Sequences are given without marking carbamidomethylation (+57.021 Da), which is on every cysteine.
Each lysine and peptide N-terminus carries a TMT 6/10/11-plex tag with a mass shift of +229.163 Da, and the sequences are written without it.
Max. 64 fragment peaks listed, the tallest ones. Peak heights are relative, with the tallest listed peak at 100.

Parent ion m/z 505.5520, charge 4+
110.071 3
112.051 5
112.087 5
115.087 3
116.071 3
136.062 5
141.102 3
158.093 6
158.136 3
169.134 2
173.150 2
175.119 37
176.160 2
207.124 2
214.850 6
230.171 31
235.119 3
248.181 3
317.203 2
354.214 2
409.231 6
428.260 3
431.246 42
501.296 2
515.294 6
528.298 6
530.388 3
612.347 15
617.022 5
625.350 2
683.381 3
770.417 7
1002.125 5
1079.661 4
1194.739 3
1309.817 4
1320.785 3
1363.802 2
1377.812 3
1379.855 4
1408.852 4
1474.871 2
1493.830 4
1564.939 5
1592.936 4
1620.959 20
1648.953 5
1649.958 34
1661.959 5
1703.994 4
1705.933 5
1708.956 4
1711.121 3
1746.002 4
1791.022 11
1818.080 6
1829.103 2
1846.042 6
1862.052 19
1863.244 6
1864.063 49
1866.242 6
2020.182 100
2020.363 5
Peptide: SGGPPPKR(+14.02)SAPSGPVR
Confidence in the match: fairly high, 90%
Monoisotopic mass: 2018.1791 Da; Cleavages seen: 13 of 15; Organism: Homo sapiens; Neutral mass: 2018.179 Da
Ions assigned: {"R-NH3 immonium": 112.087, "y1-NH3": 158.093, "y1": 175.119, "intact tag": 230.171, "b1": 317.203, "y3-NH3": 354.214, "y4": 428.260, "b3": 431.246, "parent-NH3^4": 501.296, "y5": 515.294, "b4": 528.298, "y6": 612.347, "b5": 625.350, "y7": 683.381, "y8": 770.417, "b7": 1079.661, "y11-NH3": 1377.812, "y12-NH3": 1474.871, "a13": 1620.959, "b13": 1648.953, "b14": 1746.002}

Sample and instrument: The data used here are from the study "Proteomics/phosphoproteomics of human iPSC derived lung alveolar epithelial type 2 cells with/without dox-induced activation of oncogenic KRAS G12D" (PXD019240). The biological material was derived from Homo sapiens. Recorded for this sample: strain: iPSC line with NKX2-1 GFP and SFTPC tdTomato reporters; material: iPSC-derived alveolar epithelial type 2 cells; genotype: doxycycline-inducible KRAS G12D in AAVS1; extract: phosphopeptide enrichment; tmt mix: doxycycline vs vehicle. The proteins had been digested by trypsin. Spectrometer: Q Exactive HF-X. Fragments with a clear isotope pattern were recalculated as singly charged ions.